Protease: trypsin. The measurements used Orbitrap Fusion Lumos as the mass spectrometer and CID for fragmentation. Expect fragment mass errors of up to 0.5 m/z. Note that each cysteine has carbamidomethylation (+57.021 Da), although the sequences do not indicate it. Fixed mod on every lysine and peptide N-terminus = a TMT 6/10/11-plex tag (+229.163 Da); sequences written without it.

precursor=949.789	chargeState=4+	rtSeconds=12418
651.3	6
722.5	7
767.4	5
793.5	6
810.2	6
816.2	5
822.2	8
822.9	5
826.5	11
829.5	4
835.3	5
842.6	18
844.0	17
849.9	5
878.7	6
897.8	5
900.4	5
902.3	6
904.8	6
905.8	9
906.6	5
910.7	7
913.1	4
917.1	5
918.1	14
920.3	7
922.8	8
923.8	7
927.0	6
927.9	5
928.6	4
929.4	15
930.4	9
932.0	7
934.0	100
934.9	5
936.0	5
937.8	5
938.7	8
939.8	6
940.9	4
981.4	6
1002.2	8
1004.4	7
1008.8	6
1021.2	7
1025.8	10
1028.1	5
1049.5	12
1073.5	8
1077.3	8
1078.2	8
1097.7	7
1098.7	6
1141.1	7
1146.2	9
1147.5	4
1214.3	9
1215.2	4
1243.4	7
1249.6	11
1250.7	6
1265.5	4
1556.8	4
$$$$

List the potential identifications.
LLGNM[+15.9949]IVIVLGHHLGKEFTPCAQAAFQK
Assignment confidence: almost certain, 99%

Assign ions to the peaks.
651.3 y3, 722.5 y4, 793.5 y5, 1249.6 y9, 1021.2 y14^2, 1146.2 y16^2, 822.2 b13^2, 878.7 b14^2, 1025.8 b24^3, 1049.5 b25^3, 1002.2 b23^3 or y23-18^3, 1250.7 y9 isotope